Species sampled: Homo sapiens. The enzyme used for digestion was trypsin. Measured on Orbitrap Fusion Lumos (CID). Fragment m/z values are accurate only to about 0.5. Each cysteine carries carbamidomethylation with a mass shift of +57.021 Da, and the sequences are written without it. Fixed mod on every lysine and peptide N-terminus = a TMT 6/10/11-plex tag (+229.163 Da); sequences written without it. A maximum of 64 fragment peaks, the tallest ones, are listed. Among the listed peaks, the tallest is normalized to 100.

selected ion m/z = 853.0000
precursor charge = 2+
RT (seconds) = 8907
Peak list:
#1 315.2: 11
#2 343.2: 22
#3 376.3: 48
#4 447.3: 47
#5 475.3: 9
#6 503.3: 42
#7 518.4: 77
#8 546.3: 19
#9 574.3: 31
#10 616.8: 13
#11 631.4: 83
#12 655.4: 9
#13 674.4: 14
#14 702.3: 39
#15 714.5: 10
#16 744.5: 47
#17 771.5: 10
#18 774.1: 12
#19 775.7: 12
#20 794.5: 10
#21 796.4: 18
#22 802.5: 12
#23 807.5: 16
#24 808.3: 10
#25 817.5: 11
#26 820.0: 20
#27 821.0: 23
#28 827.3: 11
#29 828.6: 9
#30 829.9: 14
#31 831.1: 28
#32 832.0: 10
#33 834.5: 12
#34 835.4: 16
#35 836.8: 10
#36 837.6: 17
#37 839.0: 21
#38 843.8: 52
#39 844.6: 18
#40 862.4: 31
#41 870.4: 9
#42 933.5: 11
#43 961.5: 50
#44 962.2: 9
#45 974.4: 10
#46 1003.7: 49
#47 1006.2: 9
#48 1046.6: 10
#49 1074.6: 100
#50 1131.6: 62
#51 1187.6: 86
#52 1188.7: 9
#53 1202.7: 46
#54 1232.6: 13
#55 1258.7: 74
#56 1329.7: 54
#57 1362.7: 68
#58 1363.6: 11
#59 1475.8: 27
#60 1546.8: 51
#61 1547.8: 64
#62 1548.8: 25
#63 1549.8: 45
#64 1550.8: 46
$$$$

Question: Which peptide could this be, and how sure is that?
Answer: LCAGACVLLAAK - confident, 99%

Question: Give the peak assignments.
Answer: 315.2 is a1, 343.2 is b1, 376.3 is y1, 447.3 is y2, 475.3 is a2, 503.3 is b2, 518.4 is y3, 546.3 is a3, 574.3 is b3, 631.4 is y4, 674.4 is a5, 702.3 is b5, 744.5 is y5, 843.8 is prec-H2O²⁺, 862.4 is b6, 933.5 is a7, 961.5 is b7, 1003.7 is y7, 1046.6 is a8, 1074.6 is b8 or y8, 1131.6 is y9, 1187.6 is b9, 1188.7 is b9 M+1, 1202.7 is y10, 1258.7 is b10, 1329.7 is b11, 1362.7 is y11, 1363.6 is y11 M+1

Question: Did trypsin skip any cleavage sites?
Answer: Zero missed sites.